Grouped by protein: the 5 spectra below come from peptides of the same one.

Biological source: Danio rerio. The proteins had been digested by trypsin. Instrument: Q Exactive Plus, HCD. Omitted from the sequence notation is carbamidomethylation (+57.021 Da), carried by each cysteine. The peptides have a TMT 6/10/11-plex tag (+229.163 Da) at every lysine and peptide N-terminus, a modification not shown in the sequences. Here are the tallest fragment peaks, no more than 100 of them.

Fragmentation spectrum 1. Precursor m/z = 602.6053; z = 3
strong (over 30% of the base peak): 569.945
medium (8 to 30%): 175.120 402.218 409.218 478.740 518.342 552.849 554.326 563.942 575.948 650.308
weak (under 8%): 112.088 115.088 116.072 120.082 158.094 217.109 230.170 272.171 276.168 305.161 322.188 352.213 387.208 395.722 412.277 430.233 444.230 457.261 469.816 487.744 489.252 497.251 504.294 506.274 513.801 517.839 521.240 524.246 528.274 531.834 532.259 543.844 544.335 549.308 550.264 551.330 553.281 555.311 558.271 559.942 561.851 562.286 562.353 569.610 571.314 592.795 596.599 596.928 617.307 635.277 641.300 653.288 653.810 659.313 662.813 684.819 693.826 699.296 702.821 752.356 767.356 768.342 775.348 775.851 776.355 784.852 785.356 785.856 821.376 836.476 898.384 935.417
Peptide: GDSQRNS(+79.97)VEDSFR (secure)
Peak annotations: 175.120: y1; 322.188: y2; 409.218: y3; 524.246: y4; 653.288: y5; 752.356: y6; 402.218: b2; 489.252: b3; 617.307: b4; 387.208: b5++; 444.230: b6++; 699.296: b10++; 158.094: y1-NH3; 305.161: y2-NH3; 635.277: y5-H2O; 821.376: y7-H3PO4; 935.417: y8-H3PO4; 653.810: y11-H3PO4++; 478.740: b7-H3PO4++; 528.274: b8-H3PO4++; 592.795: b9-H3PO4++; 650.308: b10-H3PO4++; 693.826: b11-H3PO4++; 767.356: b12-H3PO4++; 569.945: p-H3PO4+++; 596.599: p-H2O+++; 596.928: p-NH3+++; 112.088: immonium R-NH3; 120.082: immonium F; 230.170: cleaved tag

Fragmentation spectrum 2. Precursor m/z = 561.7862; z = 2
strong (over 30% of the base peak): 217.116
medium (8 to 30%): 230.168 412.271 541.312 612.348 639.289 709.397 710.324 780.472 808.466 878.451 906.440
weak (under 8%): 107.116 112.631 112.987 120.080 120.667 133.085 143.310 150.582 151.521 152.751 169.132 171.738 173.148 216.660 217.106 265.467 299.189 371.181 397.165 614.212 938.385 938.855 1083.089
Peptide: S(+79.97)LEAPVPT (secure)
Peak annotations: 217.116: y2; 397.165: b1; 639.289: b3; 710.324: b4; 906.440: b6; 412.271: b2-H3PO4; 541.312: b3-H3PO4; 612.348: b4-H3PO4; 709.397: b5-H3PO4; 808.466: b6-H3PO4; 878.451: a6; 230.168: cleaved tag

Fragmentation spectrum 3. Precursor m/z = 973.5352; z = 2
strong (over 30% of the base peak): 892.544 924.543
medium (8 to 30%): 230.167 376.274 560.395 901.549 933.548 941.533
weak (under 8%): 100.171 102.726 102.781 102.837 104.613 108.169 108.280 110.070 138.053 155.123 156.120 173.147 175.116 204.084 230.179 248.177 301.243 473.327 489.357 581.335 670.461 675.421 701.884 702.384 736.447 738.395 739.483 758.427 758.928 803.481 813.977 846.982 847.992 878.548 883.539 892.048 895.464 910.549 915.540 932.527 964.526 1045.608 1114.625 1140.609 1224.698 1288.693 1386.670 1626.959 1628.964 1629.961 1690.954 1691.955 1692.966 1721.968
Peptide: M(+15.99)KS(+79.97)LEQDALK (secure)
Peak annotations: 376.274: y1; 489.357: y2; 560.395: y3; 675.421: y4; 803.481: y5; 932.527: y6; 1045.608: y7; 1386.670: b7; 1114.625: y8-H3PO4; 736.447: y9-H3PO4++; 670.461: b2-CH4SO; 1288.693: b7-H3PO4; 924.543: p-H3PO4++; 941.533: p-CH4SO++; 964.526: p-H2O++

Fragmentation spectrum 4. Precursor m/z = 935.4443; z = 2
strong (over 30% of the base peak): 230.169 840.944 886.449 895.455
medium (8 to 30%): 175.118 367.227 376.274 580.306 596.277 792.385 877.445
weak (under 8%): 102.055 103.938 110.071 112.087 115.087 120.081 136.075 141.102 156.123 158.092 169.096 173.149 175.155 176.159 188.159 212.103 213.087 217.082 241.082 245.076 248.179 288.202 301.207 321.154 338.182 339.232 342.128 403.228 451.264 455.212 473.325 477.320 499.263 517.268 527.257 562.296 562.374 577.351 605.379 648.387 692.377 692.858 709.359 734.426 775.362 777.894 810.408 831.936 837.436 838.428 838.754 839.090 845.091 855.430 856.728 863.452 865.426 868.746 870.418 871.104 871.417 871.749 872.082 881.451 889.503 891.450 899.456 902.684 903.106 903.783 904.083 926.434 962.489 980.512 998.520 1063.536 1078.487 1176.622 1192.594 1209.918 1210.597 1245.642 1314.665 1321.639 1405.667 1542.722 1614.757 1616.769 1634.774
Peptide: HCS(+79.97)LTAVPDEIYR (secure)
Peak annotations: 175.118: y1; 338.182: y2; 451.264: y3; 580.306: y4; 792.385: y6; 891.450: y7; 962.489: y8; 1063.536: y9; 1176.622: y10; 367.227: b1; 527.257: b2; 1078.487: b7; 158.092: y1-NH3; 321.154: y2-NH3; 562.296: y4-H2O; 775.362: y6-NH3; 1245.642: y11-H3PO4; 1405.667: y12-H3PO4; 596.277: b3-H3PO4; 709.359: b4-H3PO4; 810.408: b5-H3PO4; 881.451: b6-H3PO4; 980.512: b7-H3PO4; 1192.594: b9-H3PO4; 1321.639: b10-H3PO4; 339.232: a1; 499.263: a2; 886.449: p-H3PO4++; 926.434: p-H2O++; 213.087: PD internal; 217.082: DE-CO internal; 245.076: DE internal; 342.128: PDE internal; 455.212: PDEI internal; 102.055: immonium E; 110.071: immonium H; 112.087: immonium R-NH3; 136.075: immonium Y; 230.169: cleaved tag

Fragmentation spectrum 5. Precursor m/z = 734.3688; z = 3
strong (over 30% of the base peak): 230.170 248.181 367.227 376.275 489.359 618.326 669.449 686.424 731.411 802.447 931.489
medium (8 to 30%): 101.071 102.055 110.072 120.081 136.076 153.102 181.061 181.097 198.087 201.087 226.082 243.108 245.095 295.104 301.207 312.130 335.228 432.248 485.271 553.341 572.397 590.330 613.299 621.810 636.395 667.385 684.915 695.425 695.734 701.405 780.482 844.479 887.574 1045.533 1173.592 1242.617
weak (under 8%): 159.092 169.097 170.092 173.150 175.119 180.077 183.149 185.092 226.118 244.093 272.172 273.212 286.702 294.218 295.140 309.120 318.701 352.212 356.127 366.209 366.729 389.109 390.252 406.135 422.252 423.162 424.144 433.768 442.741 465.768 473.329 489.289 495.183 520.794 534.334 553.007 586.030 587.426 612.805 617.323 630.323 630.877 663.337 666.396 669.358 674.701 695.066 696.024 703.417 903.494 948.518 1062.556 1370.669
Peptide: AMWLAENQS(+79.97)QPM(+15.99)LK (secure)
Peak annotations: 376.275: y1; 489.359: y2; 636.395: y3; 318.701: y3++; 367.227: y4++; 301.207: b1; 432.248: b2; 618.326: b3; 731.411: b4; 802.447: b5; 931.489: b6; 1045.533: b7; 1173.592: b8; 572.397: y3-CH4SO; 286.702: y3-CH4SO++; 669.449: y4-CH4SO; 335.228: y4-CH4SO++; 844.479: y5-NH3; 465.768: y6-H3PO4++; 1242.617: b9-H3PO4; 1370.669: b10-H3PO4; 273.212: a1; 590.330: a3; 703.417: a4; 903.494: a6; 201.087: AE internal; 226.082: EN-H2O internal; 226.118: QP internal; 243.108: NQ internal; 244.093: EN internal; 245.095: PM(+15.99) internal; 101.071: immonium Q; 102.055: immonium E; 159.092: immonium W; 230.170: cleaved tag

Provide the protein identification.
Protein scribble homolog (scrib, Q4H4B6).